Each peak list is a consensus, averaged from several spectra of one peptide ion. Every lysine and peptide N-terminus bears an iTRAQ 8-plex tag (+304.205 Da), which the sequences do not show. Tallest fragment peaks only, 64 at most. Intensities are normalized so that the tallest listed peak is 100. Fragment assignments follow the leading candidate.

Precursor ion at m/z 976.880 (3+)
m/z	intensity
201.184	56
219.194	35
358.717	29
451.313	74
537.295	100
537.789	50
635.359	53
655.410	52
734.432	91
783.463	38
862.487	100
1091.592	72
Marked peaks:
* 451.313 = y1 +K
* 655.410 = y3 +GF
* 783.463 = y5 +GA
* 635.359 = b3 +QTT
* 734.432 = b4 +V
* 862.487 = b5 +Q
* 1091.592 = b8 +ATG
Proposed sequence: QTTVQATGVASNLVETIQGAGFK, 90%
Modified residues: only the fixed ones
Explained intensity: 64%
Bond coverage: 7 of 22
Order taken from the database: Q1-T3, A6-G8, V9-Q18, G19-A20, G21-F22

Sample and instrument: The sample originates from Arabidopsis thaliana. Ions fragmented via HCD.